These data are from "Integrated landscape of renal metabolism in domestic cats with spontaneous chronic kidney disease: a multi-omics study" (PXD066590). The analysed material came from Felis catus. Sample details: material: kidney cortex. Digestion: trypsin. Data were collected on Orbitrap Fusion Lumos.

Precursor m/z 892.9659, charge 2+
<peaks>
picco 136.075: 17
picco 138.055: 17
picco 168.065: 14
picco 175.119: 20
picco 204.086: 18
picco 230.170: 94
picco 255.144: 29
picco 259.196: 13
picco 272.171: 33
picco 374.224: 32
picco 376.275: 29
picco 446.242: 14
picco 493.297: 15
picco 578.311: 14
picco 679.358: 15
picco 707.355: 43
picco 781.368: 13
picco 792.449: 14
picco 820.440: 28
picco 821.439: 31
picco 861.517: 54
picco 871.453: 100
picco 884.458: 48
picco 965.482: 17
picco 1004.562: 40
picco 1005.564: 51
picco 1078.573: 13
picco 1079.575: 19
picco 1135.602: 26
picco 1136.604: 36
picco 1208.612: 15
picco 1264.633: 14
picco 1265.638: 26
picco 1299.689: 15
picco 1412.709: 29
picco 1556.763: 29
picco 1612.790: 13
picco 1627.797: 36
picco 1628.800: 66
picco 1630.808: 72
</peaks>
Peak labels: 175.12 (y(1)) | 272.17 (y(2)) | 781.37 (y(6)) | 965.48 (y(8)) | 1078.57 (y(9)) | 1264.63 (y(11)) | 374.22 (b(2)) | 578.31 (b(4)) | 707.36 (b(5)) | 820.44 (b(6)) | 1004.56 (b(8)) | 1135.60 (b(9)) | 1412.71 (b(11)) | 255.14 (y(2)-NH3) | 259.20 (a(1)) | 493.30 (a(3)) | 679.36 (a(5)) | 792.45 (a(6)) | 884.46 (p-NH3++) | 136.08 (imm Y) | 230.17 (intact tag)
Ranking:
1. [+229.1629]-GSFGELALMYNTPR (99%)
Modifications: a TMT 6/10/11-plex tag on the N-terminus
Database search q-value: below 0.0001
Order not shown by the fragments: G1-S2, A7-L8, Y10-N11